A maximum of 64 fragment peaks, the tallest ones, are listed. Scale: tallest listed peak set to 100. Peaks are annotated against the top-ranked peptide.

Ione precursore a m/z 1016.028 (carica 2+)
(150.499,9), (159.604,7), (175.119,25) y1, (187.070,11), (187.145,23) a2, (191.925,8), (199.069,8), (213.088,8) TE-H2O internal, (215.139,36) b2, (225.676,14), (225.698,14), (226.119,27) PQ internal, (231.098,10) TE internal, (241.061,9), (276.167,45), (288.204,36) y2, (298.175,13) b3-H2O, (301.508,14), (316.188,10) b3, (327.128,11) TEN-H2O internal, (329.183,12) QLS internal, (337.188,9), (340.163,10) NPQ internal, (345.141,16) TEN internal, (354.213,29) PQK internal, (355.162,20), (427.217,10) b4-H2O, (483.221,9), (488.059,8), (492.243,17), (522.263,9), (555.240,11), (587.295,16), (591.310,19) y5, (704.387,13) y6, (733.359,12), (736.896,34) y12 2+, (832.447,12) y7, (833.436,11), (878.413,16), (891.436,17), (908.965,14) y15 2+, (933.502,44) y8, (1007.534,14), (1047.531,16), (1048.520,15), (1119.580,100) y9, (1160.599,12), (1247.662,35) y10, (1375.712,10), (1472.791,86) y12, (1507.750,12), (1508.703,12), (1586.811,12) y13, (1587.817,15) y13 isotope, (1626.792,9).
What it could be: {"TLTENPQKWTQLSSEIR": "very high, 99%"}
Modified residues: none
Explained intensity: 63%
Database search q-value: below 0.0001
Neutral mass: 2030.041 Da

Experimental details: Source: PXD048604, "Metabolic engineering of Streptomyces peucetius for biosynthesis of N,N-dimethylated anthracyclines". The sample derives from Streptomyces peucetius subsp. caesius. Protein cleavage by trypsin. The instrument in this experiment was Q Exactive HF; ions were fragmented by HCD.